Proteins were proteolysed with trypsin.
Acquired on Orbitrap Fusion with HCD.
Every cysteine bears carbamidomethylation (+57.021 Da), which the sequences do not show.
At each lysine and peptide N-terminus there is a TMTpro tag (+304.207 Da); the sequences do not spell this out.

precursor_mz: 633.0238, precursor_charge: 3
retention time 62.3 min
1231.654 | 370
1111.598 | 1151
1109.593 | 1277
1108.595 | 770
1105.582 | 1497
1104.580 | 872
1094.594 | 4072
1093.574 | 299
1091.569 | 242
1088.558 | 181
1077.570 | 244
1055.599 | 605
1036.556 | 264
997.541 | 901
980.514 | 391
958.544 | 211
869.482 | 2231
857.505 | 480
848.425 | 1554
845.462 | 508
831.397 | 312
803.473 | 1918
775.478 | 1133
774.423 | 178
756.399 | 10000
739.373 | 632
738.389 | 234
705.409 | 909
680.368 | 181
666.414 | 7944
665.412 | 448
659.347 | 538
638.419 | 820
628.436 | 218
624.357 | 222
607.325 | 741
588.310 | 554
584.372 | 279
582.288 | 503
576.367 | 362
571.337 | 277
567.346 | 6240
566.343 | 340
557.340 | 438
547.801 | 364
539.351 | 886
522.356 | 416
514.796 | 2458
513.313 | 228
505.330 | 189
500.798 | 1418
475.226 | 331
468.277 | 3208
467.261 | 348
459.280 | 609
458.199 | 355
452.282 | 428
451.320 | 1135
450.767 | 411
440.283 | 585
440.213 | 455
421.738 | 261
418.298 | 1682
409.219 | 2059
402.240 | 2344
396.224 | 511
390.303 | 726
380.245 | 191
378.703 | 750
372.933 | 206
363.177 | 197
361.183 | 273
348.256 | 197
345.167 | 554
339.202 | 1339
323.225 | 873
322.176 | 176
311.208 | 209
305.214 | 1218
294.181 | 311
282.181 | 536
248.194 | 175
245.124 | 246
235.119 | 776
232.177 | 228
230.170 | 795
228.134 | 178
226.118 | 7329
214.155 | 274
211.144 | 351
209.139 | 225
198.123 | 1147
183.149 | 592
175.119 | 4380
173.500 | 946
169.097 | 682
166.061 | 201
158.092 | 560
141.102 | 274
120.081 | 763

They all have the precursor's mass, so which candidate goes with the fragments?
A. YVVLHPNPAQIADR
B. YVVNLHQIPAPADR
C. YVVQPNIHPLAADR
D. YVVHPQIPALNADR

D, YVVHPQIPALNADR. Count the b and y ions that match: 6 for A, 6 for B, 6 for C and 20 for D.

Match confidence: 0.99
Fragment ions:
- 756.40: y7
- 666.41: b3
- 226.12: int. PQ
- 567.35: b2
- 175.12: y1
- 1094.59: y10
- 468.28: b1
- 514.80: b6^2
- 402.24: b4^2
- 869.48: y8
- 803.47: b4
- 339.20: int. PQI
- 305.21: cleaved tag
- 198.12: int. PQ-CO
- 775.48: a4
- 997.54: y9
- 539.35: a2
- 638.42: a3
- 235.12: int. HP
- 378.70: y7^2
- 607.33: y11-H2O^2
- 169.10: int. PA
- 739.37: y7-NH3
- 183.15: int. IP-CO
- 440.28: a1
- 158.09: y1-NH3
- 588.31: y5
- 659.35: y6
- 282.18: int. IPA
- 396.22: int. PALN
- 582.29: int. PALNAD
- 450.77: b5^2
- 980.51: y9-NH3
- 1231.65: y11
- 547.80: y10^2
- 458.20: y4-NH3
- 211.14: int. IP
- 467.26: int. PALNA
- 475.23: y4
- 571.34: b7^2
- 141.10: int. PA-CO
- 361.18: y3
- 1077.57: y10-NH3
- 738.39: y7-H2O
- 363.18: int. HPQ
- 228.13: int. LN